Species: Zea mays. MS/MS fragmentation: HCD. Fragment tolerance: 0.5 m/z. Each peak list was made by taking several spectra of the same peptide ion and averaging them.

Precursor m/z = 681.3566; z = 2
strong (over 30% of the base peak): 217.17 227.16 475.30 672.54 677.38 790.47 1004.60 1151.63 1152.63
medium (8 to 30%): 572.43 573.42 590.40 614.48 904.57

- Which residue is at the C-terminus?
  Residue: arginine (R).

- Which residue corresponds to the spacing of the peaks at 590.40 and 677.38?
  The separation is 86.98, consistent with serine (S) at residue mass 87.03.

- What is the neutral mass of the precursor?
  1360.699 Da, where the mass equals 2 times (m/z − 1.00728).

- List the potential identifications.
  - LPFTLLSDEGNR (99%)

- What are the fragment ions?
  790.47: y7 | 1004.60: y9 | 677.38: y6 | 1151.63: y10 | 475.30: y4 | 672.54: p-H2O^2 | 1152.63: y10 13C | 572.43: b5 | 590.40: y5

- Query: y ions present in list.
  y4, y5, y6, y7, y9 and y10.